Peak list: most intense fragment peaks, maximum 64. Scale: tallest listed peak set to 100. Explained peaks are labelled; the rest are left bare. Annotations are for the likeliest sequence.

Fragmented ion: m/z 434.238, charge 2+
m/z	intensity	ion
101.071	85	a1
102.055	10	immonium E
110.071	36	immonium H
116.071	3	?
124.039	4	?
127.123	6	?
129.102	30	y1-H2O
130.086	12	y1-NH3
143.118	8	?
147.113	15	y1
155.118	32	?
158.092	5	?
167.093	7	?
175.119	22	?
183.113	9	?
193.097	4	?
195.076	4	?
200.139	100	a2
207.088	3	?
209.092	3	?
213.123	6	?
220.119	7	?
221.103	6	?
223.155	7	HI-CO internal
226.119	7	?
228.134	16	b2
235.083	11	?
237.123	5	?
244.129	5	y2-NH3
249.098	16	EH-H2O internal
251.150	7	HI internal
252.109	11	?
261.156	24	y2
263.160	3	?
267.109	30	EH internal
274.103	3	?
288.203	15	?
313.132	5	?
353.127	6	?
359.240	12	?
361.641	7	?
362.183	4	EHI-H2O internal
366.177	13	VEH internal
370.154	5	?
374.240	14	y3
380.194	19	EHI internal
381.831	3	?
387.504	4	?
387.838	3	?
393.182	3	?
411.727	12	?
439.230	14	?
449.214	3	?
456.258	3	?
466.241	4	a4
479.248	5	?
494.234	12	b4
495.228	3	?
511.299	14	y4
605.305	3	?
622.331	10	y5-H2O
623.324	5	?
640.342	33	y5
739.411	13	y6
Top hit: [+57.0215]-AVEHINK 0.85
Modified residues: carbamidomethylation on the N-terminus | Formula: C37H62N12O12 | Explained intensity: 65% | Cleavages seen: 6 of 6 | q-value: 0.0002 | From protein: Alpha-enolase (ENO1, P06733) | Observed mass: 866.461 Da | Stretches of unproven order: none

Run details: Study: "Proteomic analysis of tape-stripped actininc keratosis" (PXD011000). This sample is of Homo sapiens origin. The sample: material: skin stratum corneum (tape strip); clinical group: actinic keratosis lesion. The proteins underwent trypsin digestion. These are HCD spectra acquired on Q Exactive.